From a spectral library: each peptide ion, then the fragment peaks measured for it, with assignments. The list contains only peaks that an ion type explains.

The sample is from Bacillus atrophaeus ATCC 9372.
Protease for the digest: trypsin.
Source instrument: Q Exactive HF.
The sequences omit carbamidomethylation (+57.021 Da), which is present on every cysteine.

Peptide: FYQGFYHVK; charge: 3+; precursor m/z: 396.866
84.045 ... 7 [Q-NH3 immonium]
84.081 ... 20 [K-NH3 immonium]
101.071 ... 6 [Q immonium]
110.071 ... 11 [H immonium]
120.081 ... 100 [F immonium]
129.102 ... 16 [y1-H2O]
130.086 ... 10 [y1-NH3]
136.076 ... 60 [Y immonium]
147.112 ... 15 [y1]
209.139 ... 3 [internal HV-CO]
237.134 ... 6 [internal HV]
246.180 ... 7 [y2]
283.143 ... 14 [a2]
292.128 ... 5 [internal YQ]
301.128 ... 4 [internal YH]
383.240 ... 7 [y3]
431.217 ... 10 [y7-NH3^2]
546.306 ... 8 [y4]
750.388 ... 9 [y6]
Conf.: 99%

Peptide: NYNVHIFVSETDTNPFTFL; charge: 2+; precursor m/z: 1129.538
217.081 ... 13 [internal SE]
217.133 ... 41 [internal PF-CO]
221.128 ... 40 [internal FT-CO]
245.128 ... 44 [internal PF]
249.123 ... 44 [internal FT]
278.113 ... 17 [b2]
279.170 ... 14 [y2]
328.164 ... 100 [internal PFT-H2O]
346.175 ... 64 [internal PFT]
392.156 ... 11 [b3]
491.226 ... 12 [b4]
493.244 ... 17 [internal PFTF]
600.287 ... 12 [a5]
606.325 ... 25 [y5-H2O]
624.336 ... 67 [y5]
628.284 ... 45 [b5]
741.366 ... 75 [b6]
888.436 ... 40 [b7]
987.503 ... 63 [b8]
1056.521 ... 14 [b9-H2O]
1185.554 ... 11 [b10-H2O]
1203.574 ... 15 [b10]
1304.620 ... 10 [b11]
1419.641 ... 22 [b12]
1502.683 ... 11 [b13-H2O]
1503.690 ... 12 [b13-NH3]
1520.702 ... 20 [b13]
1616.713 ... 18 [b14-H2O]
1617.721 ... 38 [b14-NH3]
1634.739 ... 99 [b14]
Conf.: 99%

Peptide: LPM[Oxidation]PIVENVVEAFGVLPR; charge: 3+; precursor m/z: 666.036
175.118 ... 37 [y1]
201.122 ... 26 [internal VE-CO]
229.117 ... 19 [internal VE]
255.143 ... 13 [y2-NH3]
272.171 ... 13 [y2]
385.254 ... 25 [y3]
484.319 ... 19 [y4]
541.344 ... 100 [y5]
568.310 ... 11 [b5]
688.416 ... 73 [y6]
759.450 ... 57 [y7]
796.415 ... 24 [b7]
888.493 ... 93 [y8]
910.469 ... 81 [b8]
987.552 ... 31 [y9]
1009.539 ... 56 [b9]
Conf.: 99%

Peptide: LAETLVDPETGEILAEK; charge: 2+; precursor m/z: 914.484
157.133 ... 7 [a2]
185.128 ... 18 [b2]
187.144 ... 5 [internal TL-CO]
201.087 ... 4 [internal AE]
213.086 ... 6 [internal DP]
215.139 ... 11 [internal TL]
231.096 ... 4 [internal ET]
284.122 ... 10 [internal AET-H2O]
302.133 ... 8 [internal AET]
314.169 ... 11 [b3]
347.191 ... 7 [y3]
397.206 ... 22 [b4-H2O]
415.217 ... 22 [b4]
460.274 ... 10 [y4]
500.309 ... 11 [a5]
510.290 ... 16 [b5-H2O]
514.211 ... 5 [internal PETGE]
528.302 ... 14 [b5]
573.359 ... 7 [y5]
759.423 ... 7 [y7]
860.471 ... 9 [y8]
1086.565 ... 100 [y10]
1201.590 ... 60 [y11]
1300.662 ... 41 [y12]
1413.738 ... 8 [y13]
1514.795 ... 5 [y14]
Conf.: 99%

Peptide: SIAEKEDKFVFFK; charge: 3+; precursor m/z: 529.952
120.081 ... 17 [F immonium]
129.102 ... 56 [y1-H2O]
130.086 ... 13 [y1-NH3]
147.112 ... 17 [y1]
173.128 ... 100 [a2]
201.123 ... 16 [b2]
294.180 ... 11 [y2]
441.245 ... 8 [y3]
540.315 ... 6 [y4]
594.321 ... 8 [y9^2]
658.845 ... 4 [y10^2]
687.378 ... 5 [y5]
694.363 ... 34 [y11^2]
930.490 ... 6 [y7]
1059.551 ... 7 [y8]
Conf.: 99%